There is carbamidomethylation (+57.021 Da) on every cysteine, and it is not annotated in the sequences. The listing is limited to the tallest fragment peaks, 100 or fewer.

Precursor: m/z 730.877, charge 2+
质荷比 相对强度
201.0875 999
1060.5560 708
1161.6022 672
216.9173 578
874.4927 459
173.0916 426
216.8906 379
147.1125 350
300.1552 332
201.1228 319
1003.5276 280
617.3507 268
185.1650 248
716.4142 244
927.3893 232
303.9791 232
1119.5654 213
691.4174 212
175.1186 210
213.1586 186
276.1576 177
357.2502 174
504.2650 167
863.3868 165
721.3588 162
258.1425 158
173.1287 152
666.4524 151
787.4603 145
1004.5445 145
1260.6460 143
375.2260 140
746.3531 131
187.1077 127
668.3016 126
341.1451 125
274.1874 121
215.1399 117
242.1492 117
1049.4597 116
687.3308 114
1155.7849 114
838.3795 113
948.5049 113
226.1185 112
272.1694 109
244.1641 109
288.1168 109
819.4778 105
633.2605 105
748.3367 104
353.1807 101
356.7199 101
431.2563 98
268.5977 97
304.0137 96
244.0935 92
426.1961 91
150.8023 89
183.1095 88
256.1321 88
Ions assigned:
| m/z | ion |
|---|---|
| 201.0875 | b2 |
| 1060.5560 | y10 |
| 1161.6022 | y11 |
| 874.4927 | y8 |
| 173.0916 | a2 |
| 147.1125 | y1 |
| 300.1552 | b3 |
| 201.1228 | internal-VT |
| 1003.5276 | y9 |
| 617.3507 | y5 |
| 185.1650 | internal-VL-CO |
| 716.4142 | y6 |
| 213.1586 | internal-VL |
| 276.1576 | y2 |
| 504.2650 | y4 |
| 258.1425 | y2-H2O |
| 173.1287 | internal-VT-CO |
| 787.4603 | y7 |
| 1260.6460 | y12 |
| 375.2260 | y3 |
| 288.1168 | internal-TGE |
Call: AEVTGESAVLEVEK - 99%
Modified residues: none | Formula: C62H105N15O25 | Calculated mass: 1459.7406 Da | Measured neutral mass: 1459.739 Da | Termini: one end was not made by the enzyme

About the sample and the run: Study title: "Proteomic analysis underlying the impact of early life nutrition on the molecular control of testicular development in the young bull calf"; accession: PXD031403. The sample comes from Bos taurus. Conditions of this sample: material: testes parenchyma. The proteins underwent trypsin digestion. The mass spectrometer used was Q Exactive, with HCD as the fragmentation method.